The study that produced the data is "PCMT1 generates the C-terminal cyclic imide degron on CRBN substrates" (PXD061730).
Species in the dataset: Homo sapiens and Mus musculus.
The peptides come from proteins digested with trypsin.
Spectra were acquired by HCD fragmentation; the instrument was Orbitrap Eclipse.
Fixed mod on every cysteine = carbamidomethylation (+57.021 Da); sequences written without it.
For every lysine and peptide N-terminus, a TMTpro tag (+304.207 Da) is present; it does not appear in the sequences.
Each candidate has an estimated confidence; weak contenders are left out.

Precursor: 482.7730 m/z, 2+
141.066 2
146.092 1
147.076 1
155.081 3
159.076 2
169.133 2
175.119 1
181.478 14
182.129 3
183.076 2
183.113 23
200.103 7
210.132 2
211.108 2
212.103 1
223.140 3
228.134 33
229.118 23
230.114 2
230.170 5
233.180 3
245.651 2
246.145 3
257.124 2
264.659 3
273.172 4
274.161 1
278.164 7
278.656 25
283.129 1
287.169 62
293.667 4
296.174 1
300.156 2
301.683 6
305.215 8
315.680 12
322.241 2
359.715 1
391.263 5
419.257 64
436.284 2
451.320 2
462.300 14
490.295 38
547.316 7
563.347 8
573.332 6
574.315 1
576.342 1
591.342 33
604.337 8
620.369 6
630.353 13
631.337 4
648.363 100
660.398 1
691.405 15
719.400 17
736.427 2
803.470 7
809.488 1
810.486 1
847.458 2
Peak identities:
246.15 → y2 +QV
419.26 → b1 +N
490.30 → b2 +A
591.34 → b3 +T
648.36 → b4 +G
719.40 → b5 +A
847.46 → b6 +Q
228.13 → y2-H2O
229.12 → y2-NH3
300.16 → y3-NH3
573.33 → b3-H2O
574.32 → b3-NH3
630.35 → b4-H2O
631.34 → b4-NH3
391.26 → a1
462.30 → a2
563.35 → a3
620.37 → a4
691.41 → a5
141.07 → int TG-H2O
159.08 → int TG
200.10 → int AQ
212.10 → int ATG-H2O
230.11 → int ATG
257.12 → int GAQ
305.22 → intact tag
Rank 1: NATGAQV (confidence 99%)
Mods: only the fixed ones
Share of listed intensity explained: 64%
Bond coverage: 6 of 6
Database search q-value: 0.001
Precursor neutral mass: 963.531 Da
Order not shown by the fragments: none